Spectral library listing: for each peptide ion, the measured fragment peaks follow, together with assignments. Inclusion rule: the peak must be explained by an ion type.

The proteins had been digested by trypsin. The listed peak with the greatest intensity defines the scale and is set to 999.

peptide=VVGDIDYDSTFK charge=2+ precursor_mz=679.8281
120.081 128 immonium F
129.102 999 y1-H2O
272.124 44 internal VGD
395.232 45 y3
482.260 111 y4
597.290 96 y5
760.350 142 y6
875.383 231 y7
988.477 173 y8
1103.491 70 y9
1142.519 48 y10-H2O
1160.511 657 y10
1259.583 66 y11
Estimated probability: 99%

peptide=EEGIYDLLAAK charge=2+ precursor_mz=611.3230
136.075 226 immonium Y
201.124 86 y2-NH3
218.150 139 y2
231.097 244 a2
241.083 254 b2-H2O
289.187 283 y3
402.266 144 y4
630.386 298 y6
793.446 999 y7
963.552 293 y9
Estimated probability: 99%

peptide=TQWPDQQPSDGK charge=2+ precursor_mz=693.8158
159.092 255 immonium W
202.119 57 a2
204.134 85 y2
230.114 879 b2
257.124 16 internal QQ
319.162 34 y3
341.143 55 internal PDQ
388.184 12 y4-H2O
399.166 33 b3-NH3
406.194 27 y4
416.193 92 b3
441.210 19 internal QQPS
469.205 126 internal PDQQ
503.247 521 y5
527.224 18 internal QWPD
566.256 14 internal PDQQP
614.280 75 y6-NH3
631.305 38 y6
634.286 17 y11-H2O++
742.339 91 y7-NH3
759.364 100 y7
874.392 123 y8
884.385 21 b7
954.409 107 y9-NH3
971.443 999 y9
1139.508 52 y10-H2O
1140.495 51 y10-NH3
1157.524 453 y10
Estimated probability: 99%

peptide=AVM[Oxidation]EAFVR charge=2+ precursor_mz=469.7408
104.052 76 immonium M
120.081 299 immonium F
143.118 738 a2
171.110 276 b2
175.118 339 y1
376.174 36 y6-NH3++
421.256 165 y3
461.234 105 parent-NH3++
492.289 333 y4
603.322 57 y5-H2O
621.336 517 y5
704.373 999 y6-CH4SO
768.371 563 y6
803.438 91 y7-CH4SO
Estimated probability: 99%